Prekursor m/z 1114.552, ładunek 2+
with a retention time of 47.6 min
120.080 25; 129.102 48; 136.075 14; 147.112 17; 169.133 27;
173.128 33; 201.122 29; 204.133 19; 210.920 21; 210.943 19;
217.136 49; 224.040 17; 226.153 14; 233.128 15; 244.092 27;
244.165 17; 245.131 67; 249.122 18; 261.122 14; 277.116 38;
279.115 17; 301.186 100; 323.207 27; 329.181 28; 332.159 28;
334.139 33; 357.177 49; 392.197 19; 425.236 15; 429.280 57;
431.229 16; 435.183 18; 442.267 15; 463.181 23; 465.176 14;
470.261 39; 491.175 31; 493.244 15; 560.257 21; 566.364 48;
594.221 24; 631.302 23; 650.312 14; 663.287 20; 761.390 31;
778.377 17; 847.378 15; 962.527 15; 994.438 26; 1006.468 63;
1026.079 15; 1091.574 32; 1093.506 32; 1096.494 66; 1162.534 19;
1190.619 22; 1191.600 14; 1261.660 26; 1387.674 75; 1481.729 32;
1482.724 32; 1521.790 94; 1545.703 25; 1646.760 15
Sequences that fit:
1) IMFEGEPYAVEASEFVKPGK | firm, 99%
Modified residues: none
Calculated mass: 2227.0871 Da
Bonds covered: 9 of 19
Fragment matches: 147.112: y1; 204.133: y2; 301.186: y3; 429.280: y4; 962.527: y9; 1091.574: y10; 1521.790: y14; 761.390: y14^2; 245.131: b2; 392.197: b3; 129.102: y1-H2O; 560.257: b5-H2O; 217.136: a2; 332.159: int(PYA); 334.139: int(FEG); 431.229: int(PYAV); 435.183: int(ASEF); 463.181: int(FEGE); 465.176: int(MFEG); 631.302: int(PYAVEA); 120.080: F immonium; 136.075: Y immonium

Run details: Enzyme: trypsin. Analysis was carried out on Q Exactive HF.